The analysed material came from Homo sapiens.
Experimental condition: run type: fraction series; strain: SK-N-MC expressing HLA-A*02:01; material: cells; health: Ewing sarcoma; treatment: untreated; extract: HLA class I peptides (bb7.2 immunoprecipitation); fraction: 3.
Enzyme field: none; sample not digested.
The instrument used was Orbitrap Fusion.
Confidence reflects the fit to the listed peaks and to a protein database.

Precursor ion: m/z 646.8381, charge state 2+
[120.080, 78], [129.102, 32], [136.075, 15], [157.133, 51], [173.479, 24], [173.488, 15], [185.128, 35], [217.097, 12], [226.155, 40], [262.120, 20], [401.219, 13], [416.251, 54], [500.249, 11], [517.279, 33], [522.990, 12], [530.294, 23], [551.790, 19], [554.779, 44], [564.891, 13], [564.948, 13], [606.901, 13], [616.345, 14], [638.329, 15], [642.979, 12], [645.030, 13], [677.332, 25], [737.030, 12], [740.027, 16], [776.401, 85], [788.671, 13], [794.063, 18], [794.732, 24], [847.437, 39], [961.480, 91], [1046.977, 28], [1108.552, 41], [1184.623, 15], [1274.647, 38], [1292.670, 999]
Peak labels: 416.25 (y4); 530.29 (y5); 677.33 (y6); 776.40 (y7); 847.44 (y8); 961.48 (y9); 1108.55 (y10); 554.78 (y10^2); 185.13 (b2); 517.28 (b5); 616.35 (b6); 551.79 (b10^2); 500.25 (b5-NH3); 157.13 (a2); 638.33 (precursor-NH3^2); 1292.67 (precursor); 120.08 (imm F)
Proposed peptide: ALFNAVM[Oxidation]NPKTA - firm
Elemental formula: C57H93N15O17S
Precursor error: +1.7 ppm
Share of listed intensity explained: 80%
Bonds covered: 8 of 11
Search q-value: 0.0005
Taxon: Homo sapiens
Observed mass: 1291.662 Da